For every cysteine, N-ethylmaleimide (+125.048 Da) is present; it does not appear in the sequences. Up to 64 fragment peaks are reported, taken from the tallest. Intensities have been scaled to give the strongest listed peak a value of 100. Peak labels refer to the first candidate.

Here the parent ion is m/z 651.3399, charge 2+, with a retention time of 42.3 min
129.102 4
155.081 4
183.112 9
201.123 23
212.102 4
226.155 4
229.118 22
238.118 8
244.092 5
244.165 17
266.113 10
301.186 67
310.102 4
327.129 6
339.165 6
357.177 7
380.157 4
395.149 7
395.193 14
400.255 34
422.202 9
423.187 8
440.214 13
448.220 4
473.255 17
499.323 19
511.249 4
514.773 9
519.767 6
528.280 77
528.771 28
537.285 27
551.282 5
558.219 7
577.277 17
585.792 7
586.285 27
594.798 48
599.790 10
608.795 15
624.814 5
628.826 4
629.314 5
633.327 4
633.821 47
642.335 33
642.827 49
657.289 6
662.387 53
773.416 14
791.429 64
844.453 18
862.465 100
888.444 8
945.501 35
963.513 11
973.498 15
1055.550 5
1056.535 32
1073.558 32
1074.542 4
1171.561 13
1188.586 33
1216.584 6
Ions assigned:
* 862.465 = y8+
* 528.280 = y10-H2O++
* 301.186 = y3+
* 791.429 = y7+
* 662.387 = y6+
* 642.827 = precursor-NH3++
* 594.798 = y11++
* 945.501 = y9+
* 400.255 = y4+
* 1188.586 = y11+
* 642.335 = precursor-H2O++
* 1056.535 = y10-NH3+
* 1073.558 = y10+
* 528.771 = y10-NH3++
* 586.285 = y11-NH3++
* 537.285 = y10++
* 201.123 = a2+
* 229.118 = b2+
* 499.323 = y5+
* 844.453 = y8-H2O+
* 244.165 = y2+
* 473.255 = y9++
* 773.416 = y7-H2O+
* 440.214 = b4+
* 1171.561 = y11-NH3+
* 422.202 = b4-H2O+
* 423.187 = b4-NH3+
* 357.177 = b3+
* 585.792 = y11-H2O++
* 339.165 = b3-H2O+
* 327.129 = internal-DQT(-h2o)
* 1055.550 = y10-H2O+
* 244.092 = internal-DQ
* 155.081 = internal-T(-h2o)A
* 129.102 = y1-H2O+
* 212.102 = internal-QT(-h2o)
* 511.249 = b5+
* 226.155 = y2-H2O+
Candidate: LDQT(-h2o)AEYVVGPK
Estimated confidence: 90%
Modifications: dehydration on T4
Formula: C59H92N14O19
Theoretical neutral mass: 1300.6663 Da
Matched intensity: 80%
Bond coverage: 10 of 11
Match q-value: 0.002

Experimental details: The study covers Yarrowia lipolytica and Rhodotorula toruloides. Recorded for this sample: strain: IFO0880; material: cells; method: label-free data-dependent acquisition, Orbitrap Fusion Lumos. The protease used was trypsin. The fragmentation method was HCD.